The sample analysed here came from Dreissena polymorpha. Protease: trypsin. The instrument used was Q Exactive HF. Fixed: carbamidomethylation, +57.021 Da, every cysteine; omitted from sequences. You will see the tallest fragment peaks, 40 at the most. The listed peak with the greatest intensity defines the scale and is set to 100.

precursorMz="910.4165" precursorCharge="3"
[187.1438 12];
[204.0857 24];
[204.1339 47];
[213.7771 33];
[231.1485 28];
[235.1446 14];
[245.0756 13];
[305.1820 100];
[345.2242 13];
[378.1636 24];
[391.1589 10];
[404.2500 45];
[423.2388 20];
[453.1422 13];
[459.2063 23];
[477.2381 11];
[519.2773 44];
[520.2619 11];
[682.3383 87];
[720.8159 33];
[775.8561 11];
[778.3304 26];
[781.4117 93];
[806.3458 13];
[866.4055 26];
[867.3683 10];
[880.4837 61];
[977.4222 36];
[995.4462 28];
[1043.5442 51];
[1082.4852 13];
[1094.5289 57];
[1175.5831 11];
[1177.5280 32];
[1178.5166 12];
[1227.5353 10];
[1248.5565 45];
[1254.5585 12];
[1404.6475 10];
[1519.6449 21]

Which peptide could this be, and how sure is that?
KFFNEAEESKDDDMYVVYDVTGK (secure, 99%)

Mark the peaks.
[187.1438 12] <none>;
[204.0857 24] <none>;
[204.1339 47] <y2>;
[213.7771 33] <none>;
[231.1485 28] <none>;
[235.1446 14] <none>;
[245.0756 13] <none>;
[305.1820 100] <y3>;
[345.2242 13] <none>;
[378.1636 24] <internal-VYD>;
[391.1589 10] <internal-FNE>;
[404.2500 45] <y4>;
[423.2388 20] <b3>;
[453.1422 13] <none>;
[459.2063 23] <none>;
[477.2381 11] <none>;
[519.2773 44] <y5>;
[520.2619 11] <none>;
[682.3383 87] <y6>;
[720.8159 33] <b12²⁺>;
[775.8561 11] <none>;
[778.3304 26] <b13²⁺>;
[781.4117 93] <y7>;
[806.3458 13] <none>;
[866.4055 26] <b7>;
[867.3683 10] <none>;
[880.4837 61] <y8>;
[977.4222 36] <none>;
[995.4462 28] <b8>;
[1043.5442 51] <y9>;
[1082.4852 13] <b9>;
[1094.5289 57] <none>;
[1175.5831 11] <none>;
[1177.5280 32] <none>;
[1178.5166 12] <none>;
[1227.5353 10] <y21²⁺>;
[1248.5565 45] <none>;
[1254.5585 12] <b21-H2O²⁺>;
[1404.6475 10] <y12>;
[1519.6449 21] <y13>

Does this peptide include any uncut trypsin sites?
The missed-cleavage count is 2, with no cut after K1 and K10.

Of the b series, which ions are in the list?
b3, b7, b8, b9, b12 and b13.

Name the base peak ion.
m/z 305.1820, ion y3, the last 3 residues (TGK), charge 1+.